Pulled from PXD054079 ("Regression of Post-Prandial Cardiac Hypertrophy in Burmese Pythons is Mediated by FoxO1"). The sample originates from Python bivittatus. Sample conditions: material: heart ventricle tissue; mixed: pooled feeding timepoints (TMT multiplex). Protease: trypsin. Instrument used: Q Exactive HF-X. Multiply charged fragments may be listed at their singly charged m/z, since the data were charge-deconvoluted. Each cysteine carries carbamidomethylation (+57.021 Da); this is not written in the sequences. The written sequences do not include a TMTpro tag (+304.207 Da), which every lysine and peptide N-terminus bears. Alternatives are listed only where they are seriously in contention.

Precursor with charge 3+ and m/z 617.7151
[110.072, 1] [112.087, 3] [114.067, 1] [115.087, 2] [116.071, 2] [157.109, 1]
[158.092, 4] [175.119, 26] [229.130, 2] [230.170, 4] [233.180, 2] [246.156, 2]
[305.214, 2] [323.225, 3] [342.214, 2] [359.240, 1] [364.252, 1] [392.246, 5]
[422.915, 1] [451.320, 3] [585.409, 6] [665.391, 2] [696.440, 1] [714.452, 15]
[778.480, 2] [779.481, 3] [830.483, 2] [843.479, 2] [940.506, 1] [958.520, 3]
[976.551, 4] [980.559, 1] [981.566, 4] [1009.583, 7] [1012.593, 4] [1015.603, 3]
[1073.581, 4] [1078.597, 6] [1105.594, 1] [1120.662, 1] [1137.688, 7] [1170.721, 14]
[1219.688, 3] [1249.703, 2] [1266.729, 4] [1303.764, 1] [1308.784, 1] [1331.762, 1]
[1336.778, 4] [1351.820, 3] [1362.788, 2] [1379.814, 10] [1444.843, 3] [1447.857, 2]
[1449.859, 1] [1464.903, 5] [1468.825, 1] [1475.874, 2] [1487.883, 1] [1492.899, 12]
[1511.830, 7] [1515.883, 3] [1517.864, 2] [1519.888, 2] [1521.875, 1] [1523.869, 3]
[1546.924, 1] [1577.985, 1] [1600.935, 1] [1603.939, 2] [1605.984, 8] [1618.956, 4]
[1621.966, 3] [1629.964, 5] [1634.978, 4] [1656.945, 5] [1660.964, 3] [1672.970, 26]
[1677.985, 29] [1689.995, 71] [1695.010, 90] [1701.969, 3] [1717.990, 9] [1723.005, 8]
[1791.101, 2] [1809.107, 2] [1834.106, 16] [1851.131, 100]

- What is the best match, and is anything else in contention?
  KREDELILAR - 99%

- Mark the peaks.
  112.087	Imm-R-NH3
157.109	y1-H2O+
158.092	y1-NH3+
175.119	y1+
229.130	y2-NH3+
246.156	y2+
305.214	intact tag
342.214	y3-NH3+
359.240	y3+
585.409	y5+
696.440	y6-H2O+
714.452	y6+
940.506	y8-H2O+
958.520	y8+
1120.662	b4-NH3+
1137.688	b4+
1249.703	b5-NH3+
1266.729	b5+
1351.820	a6+
1362.788	b6-NH3+
1379.814	b6+
1464.903	a7+
1475.874	b7-NH3+
1492.899	b7+
1577.985	a8+
1605.984	b8+
1851.131	prec+

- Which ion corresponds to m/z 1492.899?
  The signal at m/z 1492.899 is annotated b7+: the first 7 residues (KREDELI), charge 1+.